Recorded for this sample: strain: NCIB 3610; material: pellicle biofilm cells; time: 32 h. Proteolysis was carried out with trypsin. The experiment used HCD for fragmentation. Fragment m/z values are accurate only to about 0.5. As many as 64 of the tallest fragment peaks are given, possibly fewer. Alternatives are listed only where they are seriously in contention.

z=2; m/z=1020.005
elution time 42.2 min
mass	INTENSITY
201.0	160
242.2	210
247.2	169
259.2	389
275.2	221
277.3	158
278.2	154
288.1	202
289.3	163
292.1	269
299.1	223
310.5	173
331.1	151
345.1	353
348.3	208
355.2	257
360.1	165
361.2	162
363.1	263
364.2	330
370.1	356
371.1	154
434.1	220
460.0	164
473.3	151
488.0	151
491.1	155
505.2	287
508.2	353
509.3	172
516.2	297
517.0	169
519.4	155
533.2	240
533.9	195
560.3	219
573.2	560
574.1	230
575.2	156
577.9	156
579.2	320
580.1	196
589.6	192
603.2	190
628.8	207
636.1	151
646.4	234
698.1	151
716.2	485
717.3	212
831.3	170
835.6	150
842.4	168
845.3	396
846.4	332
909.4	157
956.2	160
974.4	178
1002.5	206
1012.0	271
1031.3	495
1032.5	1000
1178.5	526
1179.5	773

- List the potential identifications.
  AVAQYLSQFGEEHAYAVR
Confidence: confident

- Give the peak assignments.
  345.1 [y3], 370.1 [b4], 505.2 [a5], 508.2 [y4], 516.2 [b5-NH3 or y9++], 533.2 [b5], 579.2 [y5], 589.6 [y10++], 716.2 [y6 or b7-NH3], 845.3 [y7], 974.4 [y8], 1031.3 [y9], 1178.5 [y10]

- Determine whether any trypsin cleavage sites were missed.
  The peptide contains none.

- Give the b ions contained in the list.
  b4 and b5.

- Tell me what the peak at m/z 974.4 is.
  m/z 974.4 = y8; the last 8 residues (EEHAYAVR), charge 1+.

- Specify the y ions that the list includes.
  y3, y4, y5, y7, y8, y9 and y10.